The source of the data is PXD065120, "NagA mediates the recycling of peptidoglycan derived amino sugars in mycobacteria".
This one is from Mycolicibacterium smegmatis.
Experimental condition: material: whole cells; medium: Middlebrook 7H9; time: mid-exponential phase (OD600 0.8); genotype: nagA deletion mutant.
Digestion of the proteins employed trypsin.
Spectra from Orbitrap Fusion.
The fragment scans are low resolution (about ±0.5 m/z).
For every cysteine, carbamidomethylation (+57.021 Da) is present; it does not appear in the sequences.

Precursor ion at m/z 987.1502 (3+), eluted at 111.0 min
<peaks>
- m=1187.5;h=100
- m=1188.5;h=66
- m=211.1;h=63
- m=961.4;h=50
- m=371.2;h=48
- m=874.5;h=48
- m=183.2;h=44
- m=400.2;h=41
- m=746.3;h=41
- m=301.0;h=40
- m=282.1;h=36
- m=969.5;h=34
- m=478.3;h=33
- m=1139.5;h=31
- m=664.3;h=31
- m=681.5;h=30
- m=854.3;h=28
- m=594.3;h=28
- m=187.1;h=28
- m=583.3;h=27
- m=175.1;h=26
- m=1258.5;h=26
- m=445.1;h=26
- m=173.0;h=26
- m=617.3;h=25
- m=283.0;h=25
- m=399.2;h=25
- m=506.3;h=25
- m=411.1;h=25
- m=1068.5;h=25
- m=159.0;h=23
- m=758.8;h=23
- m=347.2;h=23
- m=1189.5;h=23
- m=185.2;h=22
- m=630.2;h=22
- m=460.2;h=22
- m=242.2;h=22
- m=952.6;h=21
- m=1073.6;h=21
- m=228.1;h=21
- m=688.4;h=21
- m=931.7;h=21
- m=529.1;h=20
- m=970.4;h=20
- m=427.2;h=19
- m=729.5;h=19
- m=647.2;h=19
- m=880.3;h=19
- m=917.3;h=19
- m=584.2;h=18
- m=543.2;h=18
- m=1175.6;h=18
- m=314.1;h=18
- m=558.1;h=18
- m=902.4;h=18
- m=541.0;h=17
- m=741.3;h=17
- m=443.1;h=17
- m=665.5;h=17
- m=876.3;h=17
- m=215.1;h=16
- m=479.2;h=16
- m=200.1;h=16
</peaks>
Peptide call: DGQVGFAALDVFAAEPLAPESPLWSDEK
Conf.: very likely
Modified residues: none
Molecular formula: C135H199N31O44
Calculated monoisotopic mass: 2958.4287 Da
Precursor error: +0.0 ppm
Share of listed intensity explained: 37%
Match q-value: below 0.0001
Observed mass: 2958.429 Da
Annotation: 478.3 y4 | 664.3 y5 | 874.5 y7 | 961.4 y8 | 1187.5 y10 | 594.3 y10^2 | 1258.5 y11 | 173.0 b2 | 301.0 b3 | 400.2 b4 | 746.3 b8 | 1073.6 b11 | 460.2 y4-H2O | 1139.5 b23-H2O^2 | 647.2 y5-NH3 or a7 | 159.0 W immonium | 1188.5 y10 M+1